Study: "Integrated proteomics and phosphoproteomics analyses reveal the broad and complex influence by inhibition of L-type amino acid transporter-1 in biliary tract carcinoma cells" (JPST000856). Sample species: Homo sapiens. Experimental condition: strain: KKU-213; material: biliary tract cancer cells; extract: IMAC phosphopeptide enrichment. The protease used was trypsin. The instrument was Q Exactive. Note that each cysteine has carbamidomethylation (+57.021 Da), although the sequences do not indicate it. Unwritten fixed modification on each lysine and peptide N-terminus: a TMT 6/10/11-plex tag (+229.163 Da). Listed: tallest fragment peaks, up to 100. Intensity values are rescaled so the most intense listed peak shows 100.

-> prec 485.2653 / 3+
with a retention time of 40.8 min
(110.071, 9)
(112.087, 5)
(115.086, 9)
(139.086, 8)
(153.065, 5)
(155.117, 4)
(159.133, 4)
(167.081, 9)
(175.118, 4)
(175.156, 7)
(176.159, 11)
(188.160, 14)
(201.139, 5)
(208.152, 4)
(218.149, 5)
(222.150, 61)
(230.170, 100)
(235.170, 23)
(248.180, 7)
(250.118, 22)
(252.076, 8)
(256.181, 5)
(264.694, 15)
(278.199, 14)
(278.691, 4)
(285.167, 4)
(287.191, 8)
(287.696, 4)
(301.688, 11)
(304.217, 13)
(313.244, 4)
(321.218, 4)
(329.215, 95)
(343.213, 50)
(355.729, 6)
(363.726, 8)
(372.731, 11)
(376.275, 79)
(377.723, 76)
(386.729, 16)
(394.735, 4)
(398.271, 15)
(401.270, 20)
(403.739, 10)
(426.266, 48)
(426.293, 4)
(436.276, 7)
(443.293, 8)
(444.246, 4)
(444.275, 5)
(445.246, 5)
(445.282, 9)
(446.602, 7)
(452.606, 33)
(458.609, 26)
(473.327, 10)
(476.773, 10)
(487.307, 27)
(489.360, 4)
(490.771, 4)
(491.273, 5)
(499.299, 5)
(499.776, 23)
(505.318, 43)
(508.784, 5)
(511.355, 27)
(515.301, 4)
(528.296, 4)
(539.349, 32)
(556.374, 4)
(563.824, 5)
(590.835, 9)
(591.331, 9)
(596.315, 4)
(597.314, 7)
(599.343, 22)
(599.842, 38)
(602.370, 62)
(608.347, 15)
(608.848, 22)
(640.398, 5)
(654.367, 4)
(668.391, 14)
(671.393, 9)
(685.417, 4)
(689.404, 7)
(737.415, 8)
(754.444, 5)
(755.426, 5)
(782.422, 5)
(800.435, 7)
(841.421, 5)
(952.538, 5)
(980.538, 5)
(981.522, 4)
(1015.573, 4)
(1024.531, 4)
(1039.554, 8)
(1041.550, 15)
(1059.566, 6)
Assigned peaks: imm. R-NH3 (112.087); b2(2+) (222.150); cleaved tag (230.170); b3(2+) (278.691); b1 (287.191); y3(2+) (301.688); b4(2+) (343.213); y1 (376.275); b5-H3PO4(2+) (377.723); b2-NH3 (426.266); b2 (443.293); parent-H3PO4(3+) (452.606); y2-H2O (487.307); b7-H3PO4(2+) (490.771); y2 (505.318); b3-NH3 (539.349); b3 (556.374); y3 (602.370); b4-NH3 (668.391); y4-H3PO4 (671.393); b4 (685.417); b5-H3PO4 (754.444); y5-H3PO4 (800.435); b7-H3PO4 (980.538)
Match: GRIES(+79.97)PEK
ID confidence: almost certain, 99%
Not ruled out: none
PTMs: phosphorylation on S5
Calculated monoisotopic mass: 1452.7743 Da
Bonds covered: 7 of 7
From protein: SLIT-ROBO Rho GTPase-activating protein 3 (SRGAP3, O43295)
Location: 904-911
Organism: Homo sapiens
Stretches of unproven order: none